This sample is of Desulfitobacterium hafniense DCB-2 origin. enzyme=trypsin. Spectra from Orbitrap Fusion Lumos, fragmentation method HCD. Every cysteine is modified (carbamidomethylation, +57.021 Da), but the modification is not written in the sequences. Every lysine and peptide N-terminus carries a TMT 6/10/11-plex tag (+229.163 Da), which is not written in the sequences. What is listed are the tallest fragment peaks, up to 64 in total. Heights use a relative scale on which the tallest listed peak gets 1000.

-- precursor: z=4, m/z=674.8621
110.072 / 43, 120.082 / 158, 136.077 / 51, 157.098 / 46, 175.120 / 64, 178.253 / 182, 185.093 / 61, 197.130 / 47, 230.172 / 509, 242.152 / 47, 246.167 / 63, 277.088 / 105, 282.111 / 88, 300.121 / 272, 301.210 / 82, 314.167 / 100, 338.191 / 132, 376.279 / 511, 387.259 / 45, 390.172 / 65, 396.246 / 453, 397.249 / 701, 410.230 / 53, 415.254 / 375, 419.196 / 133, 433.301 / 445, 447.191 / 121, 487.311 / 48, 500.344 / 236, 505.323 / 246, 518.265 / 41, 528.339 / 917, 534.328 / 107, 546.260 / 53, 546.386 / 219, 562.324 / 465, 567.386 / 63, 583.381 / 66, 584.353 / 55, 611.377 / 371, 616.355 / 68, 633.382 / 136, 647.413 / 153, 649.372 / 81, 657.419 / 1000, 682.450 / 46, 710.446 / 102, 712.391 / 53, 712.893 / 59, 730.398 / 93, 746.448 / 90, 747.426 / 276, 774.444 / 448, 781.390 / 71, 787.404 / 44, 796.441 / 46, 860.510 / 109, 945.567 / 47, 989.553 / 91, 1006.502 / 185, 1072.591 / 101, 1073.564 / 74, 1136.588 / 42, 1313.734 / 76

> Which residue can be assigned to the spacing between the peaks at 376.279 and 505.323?
The gap comes to 129.044. The residue that fits is glutamate (E), residue mass 129.043.

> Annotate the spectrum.
imm(F): 120.08
cleaved tag: 230.17
internal GAI: 242.15
internal PSD-H2O: 282.11
internal PSD: 300.12
b1: 301.21
y1: 376.28
a2: 387.26
internal IM[Oxidation]E: 390.17
b2: 415.25
internal DFVG: 419.20
internal PSDF: 447.19
y2-H2O: 487.31
a3: 500.34
y2: 505.32
b3: 528.34
internal PSDFV: 546.26
b4-CH4SO: 611.38
y3-NH3: 616.36
y3: 633.38
b5-CH4SO: 710.45
y4-NH3: 730.40
a5: 746.45
y4: 747.43
b5: 774.44
y5: 860.51
y6: 989.55
y7-CH4SO: 1072.59
b8: 1073.56
y7: 1136.59
y10-CH4SO: 1313.73

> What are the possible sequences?
ANIM[Oxidation]VPSDFVGAIM[Oxidation]ELNQEK, probability 99%

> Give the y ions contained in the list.
y1, y2, y3, y4, y5, y6 and y7.

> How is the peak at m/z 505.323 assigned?
Peak at m/z 505.323, assigned y2: the last 2 residues (EK), charge 1+.